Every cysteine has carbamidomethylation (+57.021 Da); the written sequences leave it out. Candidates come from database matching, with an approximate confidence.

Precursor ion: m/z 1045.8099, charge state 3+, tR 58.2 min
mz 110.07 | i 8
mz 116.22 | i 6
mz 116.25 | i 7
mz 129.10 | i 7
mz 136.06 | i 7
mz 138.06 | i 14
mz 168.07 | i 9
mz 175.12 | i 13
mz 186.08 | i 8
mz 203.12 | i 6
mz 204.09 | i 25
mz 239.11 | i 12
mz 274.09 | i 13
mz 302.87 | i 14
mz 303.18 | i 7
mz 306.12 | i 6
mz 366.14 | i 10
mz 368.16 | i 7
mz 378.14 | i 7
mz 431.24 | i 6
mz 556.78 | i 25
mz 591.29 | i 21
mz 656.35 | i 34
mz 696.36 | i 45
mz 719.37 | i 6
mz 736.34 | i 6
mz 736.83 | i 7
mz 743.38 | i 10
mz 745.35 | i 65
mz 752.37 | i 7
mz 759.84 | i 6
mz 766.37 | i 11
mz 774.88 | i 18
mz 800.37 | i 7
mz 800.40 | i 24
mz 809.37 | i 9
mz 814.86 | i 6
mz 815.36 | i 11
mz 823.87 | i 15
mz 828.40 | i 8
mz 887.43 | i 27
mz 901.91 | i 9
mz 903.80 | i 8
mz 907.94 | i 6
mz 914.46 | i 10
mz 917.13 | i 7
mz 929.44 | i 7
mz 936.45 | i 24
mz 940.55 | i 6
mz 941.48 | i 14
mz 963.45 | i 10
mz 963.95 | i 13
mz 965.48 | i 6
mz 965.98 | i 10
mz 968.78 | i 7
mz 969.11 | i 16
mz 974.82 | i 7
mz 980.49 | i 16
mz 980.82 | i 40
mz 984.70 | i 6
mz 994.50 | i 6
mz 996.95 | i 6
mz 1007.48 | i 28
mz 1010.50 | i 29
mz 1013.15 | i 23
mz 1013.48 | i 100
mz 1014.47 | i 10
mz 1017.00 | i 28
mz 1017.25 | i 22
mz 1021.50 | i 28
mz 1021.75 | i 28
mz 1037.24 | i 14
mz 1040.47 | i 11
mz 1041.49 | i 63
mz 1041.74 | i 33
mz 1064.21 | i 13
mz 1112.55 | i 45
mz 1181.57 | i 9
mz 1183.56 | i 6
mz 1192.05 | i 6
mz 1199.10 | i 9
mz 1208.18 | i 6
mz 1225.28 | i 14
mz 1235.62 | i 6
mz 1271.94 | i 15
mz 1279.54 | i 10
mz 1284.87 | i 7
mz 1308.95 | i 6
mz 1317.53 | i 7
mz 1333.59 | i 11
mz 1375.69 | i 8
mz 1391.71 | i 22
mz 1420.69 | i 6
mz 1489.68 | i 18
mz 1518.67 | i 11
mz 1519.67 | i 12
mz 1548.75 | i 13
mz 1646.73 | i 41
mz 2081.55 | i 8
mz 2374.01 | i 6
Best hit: SGSPSQQRLS[+79.9663]PQGQQPLS[+79.9663]PQSGSPQQQR
Estimated probability: 0.99
Competing matches: none in contention
Chemical formula: C121H201N43O51P2 | Bond coverage: 16 of 27 | Protein's organism: Homo sapiens | Order not fixed by the main ion series: S1-S3, P4-R8, P11-Q12, G13-Q14, P16-L17, P19-Q20, P24-Q25
Fragment annotation: {"y1": 175.12, "y2": 303.18, "y3": 431.24, "y5": 656.35, "y6": 743.38, "y7": 800.40, "y8": 887.43, "y10": 1112.55, "y10(2+)": 556.78, "y11": 1279.54, "y13": 1489.68, "y13(2+)": 745.35, "y14(2+)": 809.37, "y16(2+)": 901.91, "y18(2+)": 1014.47, "y25(3+)": 968.78, "b8": 828.40, "b9": 941.48, "b12": 1333.59, "b14": 1518.67, "b14(2+)": 759.84, "b15": 1646.73, "b15(2+)": 823.87, "y11-98": 1181.57, "y11-98(2+)": 591.29, "y13-98": 1391.71, "y13-98(2+)": 696.36, "y13-18(2+)": 736.34, "y13-17(2+)": 736.83, "y14-18(2+)": 800.37, "y18-98(2+)": 965.48, "b10-98": 1010.50, "b12-98": 1235.62, "b14-98": 1420.69, "b15-98": 1548.75, "b15-98(2+)": 774.88, "b15-18(2+)": 814.86, "b15-17(2+)": 815.36, "b18-98(2+)": 963.45, "precursor-98(3+)": 1013.15, "LS[+79.9663]P internal": 378.14, "b18-98(2+) 13C": 963.95, "y18-98(2+) 13C": 965.98, "y25(3+) 13C": 969.11, "b14 13C": 1519.67}

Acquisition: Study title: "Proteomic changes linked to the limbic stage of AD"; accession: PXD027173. The sample was prepared from Homo sapiens. Enzyme: trypsin. Instrument: Q Exactive HF; fragmentation: HCD.